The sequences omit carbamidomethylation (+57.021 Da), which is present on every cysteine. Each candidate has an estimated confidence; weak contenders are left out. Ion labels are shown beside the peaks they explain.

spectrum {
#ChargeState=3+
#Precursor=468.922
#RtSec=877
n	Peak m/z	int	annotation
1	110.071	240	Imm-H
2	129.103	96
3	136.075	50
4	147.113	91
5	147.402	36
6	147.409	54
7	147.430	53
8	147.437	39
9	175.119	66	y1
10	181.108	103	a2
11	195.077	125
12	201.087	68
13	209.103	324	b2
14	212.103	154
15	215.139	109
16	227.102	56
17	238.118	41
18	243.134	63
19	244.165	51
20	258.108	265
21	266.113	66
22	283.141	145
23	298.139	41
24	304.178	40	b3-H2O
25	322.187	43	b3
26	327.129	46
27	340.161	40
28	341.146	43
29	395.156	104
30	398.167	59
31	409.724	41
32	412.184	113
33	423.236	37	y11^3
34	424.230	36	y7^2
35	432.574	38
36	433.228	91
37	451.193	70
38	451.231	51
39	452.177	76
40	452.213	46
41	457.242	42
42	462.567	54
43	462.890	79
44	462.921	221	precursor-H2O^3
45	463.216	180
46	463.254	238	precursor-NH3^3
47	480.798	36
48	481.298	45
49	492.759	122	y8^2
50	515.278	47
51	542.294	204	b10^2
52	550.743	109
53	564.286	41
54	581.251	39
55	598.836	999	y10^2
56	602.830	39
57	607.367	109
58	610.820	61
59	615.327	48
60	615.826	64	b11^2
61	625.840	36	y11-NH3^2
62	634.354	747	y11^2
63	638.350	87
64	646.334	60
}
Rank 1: HALVHSGQRPFR, probability 90%
Modified residues: none | Formula: C62H97N23O15 | Monoisotopic mass: 1403.7534 Da | Intensity explained: 50% | Cleavages seen: 7 of 11 | Order not fixed by the main ion series: S6-P10

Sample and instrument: Sample conditions: run type: standard. Fragmentation was carried out by HCD. Origin: chemical peptide synthesis.